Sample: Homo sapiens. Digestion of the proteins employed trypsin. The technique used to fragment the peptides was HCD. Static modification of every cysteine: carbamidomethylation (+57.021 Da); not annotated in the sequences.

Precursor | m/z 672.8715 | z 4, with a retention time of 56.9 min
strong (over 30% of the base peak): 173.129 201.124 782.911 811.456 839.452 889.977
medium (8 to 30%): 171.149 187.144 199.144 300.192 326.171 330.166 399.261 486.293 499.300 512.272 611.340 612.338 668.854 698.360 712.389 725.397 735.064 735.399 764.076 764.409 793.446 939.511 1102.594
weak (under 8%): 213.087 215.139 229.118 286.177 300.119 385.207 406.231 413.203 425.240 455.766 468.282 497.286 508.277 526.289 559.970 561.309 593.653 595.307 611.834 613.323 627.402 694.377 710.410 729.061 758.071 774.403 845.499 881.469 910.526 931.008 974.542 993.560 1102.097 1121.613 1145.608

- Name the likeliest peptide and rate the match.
  * TVVVSPDIVTIDLNTFEFAKPVQR [0.99]

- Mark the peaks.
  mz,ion
782.911,y13++
889.977,y15++
173.129,a2+
201.124,b2+
839.452,y14++
811.456,b8+
725.397,y12++
499.300,y4+
668.854,y11++
939.511,y16++
300.192,b3+
735.399,y19+++ isotope
187.144,internal TI-CO
764.409,y20+++ isotope
486.293,b5+
735.064,y19+++
793.446,b8-H2O+
399.261,b4+
199.144,internal VV
612.338,y10++ isotope
764.076,y20+++
326.171,internal PDI
171.149,internal VV-CO
1102.594,y19++ isotope
330.166,internal TID
774.403,y13-NH3++
213.087,internal PD
300.119,internal SPD
611.834,y10++
215.139,internal TI
881.469,y15-NH3++
845.499,y7+
413.203,internal SPDI
286.177,internal VVS
1145.608,y20++
974.542,y8+
910.526,b9+
425.240,internal PDIV
468.282,b5-H2O+
561.309,y9++
993.560,b10-H2O+
1102.097,y19++
1121.613,y9+
229.118,internal DI
559.970,y14+++
526.289,internal PDIVT
593.653,y15+++

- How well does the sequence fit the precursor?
  Theoretical m/z 672.8706; mass error +1.3 ppm.

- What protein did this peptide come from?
  Polypeptide N-acetylgalactosaminyltransferase 6 (GALNT6, Q8NCL4), residues 291 to 314.

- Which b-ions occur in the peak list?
  b2, b3, b4, b5, b8 and b9.

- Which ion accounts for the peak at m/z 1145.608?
  The peak at m/z 1145.608 comes from y20++, that is, the last 20 residues (SPDIVTIDLNTFEFAKPVQR), charge 2+.